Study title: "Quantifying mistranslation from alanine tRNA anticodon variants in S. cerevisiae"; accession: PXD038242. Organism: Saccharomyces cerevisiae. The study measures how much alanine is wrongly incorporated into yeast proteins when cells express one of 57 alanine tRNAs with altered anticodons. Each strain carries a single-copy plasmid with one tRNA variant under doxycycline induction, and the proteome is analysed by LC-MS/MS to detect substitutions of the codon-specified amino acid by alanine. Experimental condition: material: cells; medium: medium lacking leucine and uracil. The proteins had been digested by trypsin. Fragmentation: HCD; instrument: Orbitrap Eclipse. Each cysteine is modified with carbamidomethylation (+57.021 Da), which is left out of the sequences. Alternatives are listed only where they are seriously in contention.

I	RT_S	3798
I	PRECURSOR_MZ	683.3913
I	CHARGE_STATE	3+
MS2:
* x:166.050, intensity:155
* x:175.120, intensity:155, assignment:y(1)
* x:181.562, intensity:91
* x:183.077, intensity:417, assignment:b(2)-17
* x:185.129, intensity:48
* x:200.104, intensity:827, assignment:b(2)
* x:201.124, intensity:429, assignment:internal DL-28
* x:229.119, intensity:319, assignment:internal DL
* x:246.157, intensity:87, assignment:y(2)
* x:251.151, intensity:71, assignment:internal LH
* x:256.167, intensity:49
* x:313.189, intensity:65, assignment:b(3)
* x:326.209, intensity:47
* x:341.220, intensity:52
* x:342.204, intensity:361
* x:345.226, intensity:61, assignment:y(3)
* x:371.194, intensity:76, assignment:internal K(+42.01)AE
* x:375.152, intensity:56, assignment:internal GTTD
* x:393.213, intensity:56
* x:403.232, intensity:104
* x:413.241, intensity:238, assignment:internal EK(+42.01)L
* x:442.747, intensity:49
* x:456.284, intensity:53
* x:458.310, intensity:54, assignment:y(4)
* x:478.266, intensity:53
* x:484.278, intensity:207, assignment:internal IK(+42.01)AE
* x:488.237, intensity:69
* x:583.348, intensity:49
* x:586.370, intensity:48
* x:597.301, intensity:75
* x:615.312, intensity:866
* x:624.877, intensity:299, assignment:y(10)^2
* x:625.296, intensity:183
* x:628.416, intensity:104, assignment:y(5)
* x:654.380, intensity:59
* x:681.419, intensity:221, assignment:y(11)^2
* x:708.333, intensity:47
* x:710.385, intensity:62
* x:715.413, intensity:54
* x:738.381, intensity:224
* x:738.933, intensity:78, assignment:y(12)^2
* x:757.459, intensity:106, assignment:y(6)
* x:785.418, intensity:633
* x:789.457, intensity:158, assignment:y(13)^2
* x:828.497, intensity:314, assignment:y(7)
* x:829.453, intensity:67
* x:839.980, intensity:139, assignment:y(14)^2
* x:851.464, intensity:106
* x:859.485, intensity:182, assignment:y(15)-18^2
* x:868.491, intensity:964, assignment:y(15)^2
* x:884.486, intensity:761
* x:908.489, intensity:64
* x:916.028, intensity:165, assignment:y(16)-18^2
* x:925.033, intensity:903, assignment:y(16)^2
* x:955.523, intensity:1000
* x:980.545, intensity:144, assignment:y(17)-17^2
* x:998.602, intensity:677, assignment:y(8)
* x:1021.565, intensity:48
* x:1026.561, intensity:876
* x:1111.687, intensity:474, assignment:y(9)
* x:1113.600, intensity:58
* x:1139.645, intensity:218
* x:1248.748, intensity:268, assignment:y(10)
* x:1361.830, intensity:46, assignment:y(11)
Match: AQIGTTDLHIK(+42.01)AEK(+42.01)LVAR
Chance of being right: 0.90
Other possibilities: none found
Precursor error: +4.6 ppm | Share of listed intensity explained: 55% | Backbone bonds with an ion: 16 of 17 | Precursor neutral mass: 2047.152 Da